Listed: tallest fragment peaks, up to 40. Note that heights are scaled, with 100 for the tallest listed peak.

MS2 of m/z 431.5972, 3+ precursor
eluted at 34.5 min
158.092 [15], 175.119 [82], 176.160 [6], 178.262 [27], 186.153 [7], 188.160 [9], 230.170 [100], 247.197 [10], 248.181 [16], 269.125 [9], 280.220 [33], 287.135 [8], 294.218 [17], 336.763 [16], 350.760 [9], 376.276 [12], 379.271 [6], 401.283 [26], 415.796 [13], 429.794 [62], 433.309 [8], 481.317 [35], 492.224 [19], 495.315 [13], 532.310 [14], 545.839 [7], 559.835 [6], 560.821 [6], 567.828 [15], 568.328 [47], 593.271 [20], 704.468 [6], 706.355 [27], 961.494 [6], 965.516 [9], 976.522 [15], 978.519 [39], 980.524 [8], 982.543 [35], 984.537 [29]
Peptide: (tmt)-K(tmt)LTGMER, near certain, 99%
PTMs: a TMT 6/10/11-plex tag on the N-terminus and a TMT 6/10/11-plex tag on K1
Molecular formula: C50[13C]8H103N13[15N]2O15S
Calculated monoisotopic mass: 1291.7688 Da
Precursor error: +0.8 ppm
Bonds covered: 6 of 6
Precursor neutral mass: 1291.770 Da
Peak annotations: 158.092 [y1-17], 175.119 [y1], 230.170 [cleaved tag], 287.135 [y2-17], 294.218 [b1^2+], 350.760 [b2^2+], 401.283 [b3^2+], 429.794 [b4^2+], 492.224 [y4], 495.315 [b5^2+], 559.835 [b6^2+], 593.271 [y5], 706.355 [y6]

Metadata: The biological material was derived from Cricetulus griseus. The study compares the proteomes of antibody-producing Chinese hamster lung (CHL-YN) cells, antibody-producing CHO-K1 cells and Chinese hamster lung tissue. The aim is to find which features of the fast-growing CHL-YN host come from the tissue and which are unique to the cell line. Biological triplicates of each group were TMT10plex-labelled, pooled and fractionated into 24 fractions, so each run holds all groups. Sample details: tmt channels: CHO-K1-IgG cells, CHL-YN-IgG cells, lung tissue (triplicates); fraction: 24. Peptides were produced with trypsin as the protease. Peptides were fragmented with HCD and the spectra were recorded on Orbitrap Fusion Lumos.